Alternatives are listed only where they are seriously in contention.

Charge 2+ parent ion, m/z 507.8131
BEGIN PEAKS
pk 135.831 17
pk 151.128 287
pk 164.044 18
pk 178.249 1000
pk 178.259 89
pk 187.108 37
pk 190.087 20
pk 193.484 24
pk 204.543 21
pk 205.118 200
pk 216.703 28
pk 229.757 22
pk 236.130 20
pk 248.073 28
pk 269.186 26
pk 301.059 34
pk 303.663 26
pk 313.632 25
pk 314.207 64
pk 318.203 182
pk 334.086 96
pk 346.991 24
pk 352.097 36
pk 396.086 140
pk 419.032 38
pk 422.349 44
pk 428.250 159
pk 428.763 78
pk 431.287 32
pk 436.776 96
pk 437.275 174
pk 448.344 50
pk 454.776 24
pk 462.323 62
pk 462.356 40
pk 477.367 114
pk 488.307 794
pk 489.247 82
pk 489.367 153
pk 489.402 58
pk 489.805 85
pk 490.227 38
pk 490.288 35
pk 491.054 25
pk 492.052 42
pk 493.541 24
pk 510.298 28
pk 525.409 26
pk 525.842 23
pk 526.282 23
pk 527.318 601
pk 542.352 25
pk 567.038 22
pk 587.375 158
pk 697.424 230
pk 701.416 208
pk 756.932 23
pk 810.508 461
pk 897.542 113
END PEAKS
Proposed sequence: SLINVGLISV
P(correct): 99%
Modified residues: none
Monoisotopic mass: 1013.6121 Da
Error: -0.4 ppm
Share of listed intensity explained: 49%
Cleavages seen: 7 of 9
Protein: Acidic leucine-rich nuclear phosphoprotein 32 family member B (ANP32B, Q92688)
Taxon: Homo sapiens
Measured neutral mass: 1013.612 Da
Order not shown by the fragments: S1-I3
Peak annotations:
BEGIN PEAKS
pk 135.831 17 <unknown>
pk 151.128 287 <unknown>
pk 164.044 18 <unknown>
pk 178.249 1000 <unknown>
pk 178.259 89 <unknown>
pk 187.108 37 <y2-18>
pk 190.087 20 <unknown>
pk 193.484 24 <unknown>
pk 204.543 21 <unknown>
pk 205.118 200 <y2>
pk 216.703 28 <unknown>
pk 229.757 22 <unknown>
pk 236.130 20 <unknown>
pk 248.073 28 <unknown>
pk 269.186 26 <unknown>
pk 301.059 34 <unknown>
pk 303.663 26 <unknown>
pk 313.632 25 <unknown>
pk 314.207 64 <b3>
pk 318.203 182 <y3>
pk 334.086 96 <unknown>
pk 346.991 24 <unknown>
pk 352.097 36 <unknown>
pk 396.086 140 <unknown>
pk 419.032 38 <unknown>
pk 422.349 44 <unknown>
pk 428.250 159 <b4>
pk 428.763 78 <unknown>
pk 431.287 32 <y4>
pk 436.776 96 <unknown>
pk 437.275 174 <unknown>
pk 448.344 50 <unknown>
pk 454.776 24 <unknown>
pk 462.323 62 <unknown>
pk 462.356 40 <unknown>
pk 477.367 114 <unknown>
pk 488.307 794 <y5>
pk 489.247 82 <unknown>
pk 489.367 153 <unknown>
pk 489.402 58 <unknown>
pk 489.805 85 <unknown>
pk 490.227 38 <unknown>
pk 490.288 35 <unknown>
pk 491.054 25 <unknown>
pk 492.052 42 <unknown>
pk 493.541 24 <unknown>
pk 510.298 28 <unknown>
pk 525.409 26 <unknown>
pk 525.842 23 <unknown>
pk 526.282 23 <unknown>
pk 527.318 601 <b5>
pk 542.352 25 <unknown>
pk 567.038 22 <unknown>
pk 587.375 158 <y6>
pk 697.424 230 <b7>
pk 701.416 208 <y7>
pk 756.932 23 <unknown>
pk 810.508 461 <b8>
pk 897.542 113 <b9>
END PEAKS

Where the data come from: The sample was taken from Homo sapiens. The peptides under study were measured in the absence of a protease digestion step. Which fragmentation method? CID.